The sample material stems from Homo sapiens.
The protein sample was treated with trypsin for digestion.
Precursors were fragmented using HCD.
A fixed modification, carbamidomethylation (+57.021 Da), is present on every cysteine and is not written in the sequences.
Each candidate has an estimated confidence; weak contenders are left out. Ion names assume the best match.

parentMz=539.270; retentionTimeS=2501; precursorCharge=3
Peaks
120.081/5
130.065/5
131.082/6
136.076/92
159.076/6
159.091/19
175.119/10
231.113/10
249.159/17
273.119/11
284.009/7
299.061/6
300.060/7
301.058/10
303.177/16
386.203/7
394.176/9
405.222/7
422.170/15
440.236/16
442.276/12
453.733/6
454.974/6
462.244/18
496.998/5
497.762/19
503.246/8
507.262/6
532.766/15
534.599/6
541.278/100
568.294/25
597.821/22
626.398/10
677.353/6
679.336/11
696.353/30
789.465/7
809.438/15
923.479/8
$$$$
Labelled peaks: 120.081 immonium F, 131.082 int(SA-CO), 136.076 immonium Y, 159.076 int(SA), 175.119 y1, 231.113 a2, 273.119 int(SAN), 303.177 y2, 386.203 int(ISAN), 394.176 a3, 405.222 y6++, 422.170 b3, 440.236 y3, 453.733 y7-NH3++, 462.244 y7++, 497.762 y8++, 532.766 y9-NH3++, 541.278 y9++, 568.294 y4, 597.821 y10++, 696.353 y5, 809.438 y6, 923.479 y7
Leading candidate: (pyro)-QFYISANLQQHQR (confidence 99%)
Modifications: cyclisation to pyroglutamate on the N-terminus; Elemental formula: C72H106N22O21; Monoisotopic mass: 1614.7903 Da; Matched intensity: 76%; Backbone bonds with an ion: 10 of 12; Source protein: Zinc finger protein 211 (ZNF211, Q13398); Residues the ladder does not order: Q1-Y3